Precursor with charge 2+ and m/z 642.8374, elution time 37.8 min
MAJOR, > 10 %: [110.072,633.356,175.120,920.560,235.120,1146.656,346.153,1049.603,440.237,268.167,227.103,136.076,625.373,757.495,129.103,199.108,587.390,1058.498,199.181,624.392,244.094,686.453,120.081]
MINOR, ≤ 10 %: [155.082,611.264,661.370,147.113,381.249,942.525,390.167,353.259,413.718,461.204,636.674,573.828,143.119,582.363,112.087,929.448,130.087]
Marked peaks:
* 112.087 = imm. R-NH3
* 175.120 = y1
* 244.094 = b2
* 942.525 = y8
Best hit: NEVMQLNAPIR
Certainty: toss-up, 55%
Runners-up: none close
Neutral mass: 1283.660 Da
Likely interfering peptide: HPEYAVSVLLR, 2+, precursor 642.36. Ions: b2 235.120, y5 587.390, y6 686.453, y7 757.495, y8 920.560, y9 1049.603, y10 1146.656

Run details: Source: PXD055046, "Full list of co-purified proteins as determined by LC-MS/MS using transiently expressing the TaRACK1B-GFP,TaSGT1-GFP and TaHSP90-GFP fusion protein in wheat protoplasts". Organism of origin: Triticum aestivum. Recorded for this sample: material: protoplasts; genotype: transient expression of TaSGT1-GFP; treatment: bait TaSGT1-GFP; time: 16 h after transfection; extract: immunoprecipitation eluate. The proteins had been digested by trypsin. Fragment ions were generated by HCD.